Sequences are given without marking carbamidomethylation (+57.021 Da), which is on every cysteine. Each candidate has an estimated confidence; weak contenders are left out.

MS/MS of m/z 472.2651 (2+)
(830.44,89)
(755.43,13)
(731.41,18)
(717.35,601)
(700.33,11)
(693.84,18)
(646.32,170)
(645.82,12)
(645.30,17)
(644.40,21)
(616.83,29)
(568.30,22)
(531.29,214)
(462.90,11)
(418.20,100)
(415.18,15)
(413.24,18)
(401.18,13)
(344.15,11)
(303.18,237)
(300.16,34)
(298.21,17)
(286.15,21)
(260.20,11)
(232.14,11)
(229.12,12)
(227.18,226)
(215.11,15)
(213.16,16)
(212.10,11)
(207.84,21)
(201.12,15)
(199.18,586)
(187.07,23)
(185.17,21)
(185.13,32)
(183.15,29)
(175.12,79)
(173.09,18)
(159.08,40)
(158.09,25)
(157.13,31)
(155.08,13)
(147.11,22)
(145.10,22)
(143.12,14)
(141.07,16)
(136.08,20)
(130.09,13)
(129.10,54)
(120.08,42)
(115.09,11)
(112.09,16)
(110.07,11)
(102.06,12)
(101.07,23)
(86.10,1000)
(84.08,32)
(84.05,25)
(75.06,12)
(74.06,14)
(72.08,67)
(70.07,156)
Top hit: LLADIDAGR
Confidence: very strong
Modified residues: none
Elemental formula: C40H70N12O14
Precursor mass error: +2.3 ppm
Matched intensity: 81%
Bonds covered: 8 of 8
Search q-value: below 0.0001
Neutral mass: 942.516 Da
Order taken from the database: none
What each peak is: {"y1": 175.12, "y2": 232.14, "y3": 303.18, "y4": 418.20, "y5": 531.29, "y6": 646.32, "y7": 717.35, "y8": 830.44, "b2": 227.18, "b3": 298.21, "b4": 413.24, "y1-NH3": 158.09, "y2-NH3": 215.11, "y3-NH3": 286.15, "y4-NH3": 401.18, "y7-NH3": 700.33, "a2": 199.18, "internal LA-CO": 157.13, "internal AD-CO": 159.08, "internal LA": 185.13, "internal AD": 187.07, "internal DI-CO": 201.12, "internal DI": 229.12, "internal LAD": 300.16, "internal DID": 344.15, "internal ADID": 415.18, "L/I immonium": 86.10, "R-NH3 immonium": 112.09}

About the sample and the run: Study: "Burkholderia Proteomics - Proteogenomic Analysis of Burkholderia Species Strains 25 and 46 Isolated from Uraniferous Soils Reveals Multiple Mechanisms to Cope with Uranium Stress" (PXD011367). The origin of the sample is Burkholderia sp. H5.7(2011). The sample: strain: SRS-46; genome: SAMN08567954; material: cells; treatment: untreated (no uranium); dose: 0 µM uranium; time: 1 day; medium: 4 M medium with 0.04% yeast extract. The digesting enzyme was trypsin. Acquisition was done on Q Exactive.